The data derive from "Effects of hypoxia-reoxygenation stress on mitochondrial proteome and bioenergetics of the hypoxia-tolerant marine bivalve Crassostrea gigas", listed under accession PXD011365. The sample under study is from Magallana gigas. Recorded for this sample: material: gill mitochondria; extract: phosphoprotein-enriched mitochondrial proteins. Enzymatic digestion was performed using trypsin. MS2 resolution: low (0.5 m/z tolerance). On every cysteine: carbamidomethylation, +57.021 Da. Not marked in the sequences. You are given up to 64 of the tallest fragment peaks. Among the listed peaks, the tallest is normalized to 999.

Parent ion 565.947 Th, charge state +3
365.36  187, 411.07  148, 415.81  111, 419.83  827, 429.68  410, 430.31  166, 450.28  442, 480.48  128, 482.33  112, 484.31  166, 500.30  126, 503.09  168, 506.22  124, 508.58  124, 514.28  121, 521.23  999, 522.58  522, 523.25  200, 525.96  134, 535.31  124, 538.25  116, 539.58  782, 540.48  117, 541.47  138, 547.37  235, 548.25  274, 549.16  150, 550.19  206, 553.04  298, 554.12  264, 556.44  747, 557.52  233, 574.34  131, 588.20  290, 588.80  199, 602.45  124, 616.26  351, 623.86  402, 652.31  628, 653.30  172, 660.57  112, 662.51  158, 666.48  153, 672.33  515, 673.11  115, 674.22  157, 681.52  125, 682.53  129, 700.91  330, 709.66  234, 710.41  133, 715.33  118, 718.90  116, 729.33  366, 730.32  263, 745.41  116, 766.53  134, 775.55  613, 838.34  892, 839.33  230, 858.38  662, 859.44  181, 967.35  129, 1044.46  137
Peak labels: 365.36 -> b6^2+, 419.83 -> y7^2+, 429.68 -> b7^2+, 450.28 -> y4, 484.31 -> y8^2+, 521.23 -> y5, 522.58 -> b8^2+, 588.20 -> b9^2+, 616.26 -> b5, 623.86 -> b10^2+, 652.31 -> y6, 653.30 -> y6 iso1, 662.51 -> y11^2+, 674.22 -> b11^2+, 700.91 -> b12-H2O^2+, 718.90 -> y12^2+, 729.33 -> b6, 775.55 -> b13^2+, 838.34 -> y7, 839.33 -> y7 iso1, 858.38 -> b7, 859.44 -> b7 iso1, 967.35 -> y8, 1044.46 -> b8
Rank 1: KMLDQLEWMATAMK (confident, 99%)
Calculated monoisotopic mass: 1694.8194 Da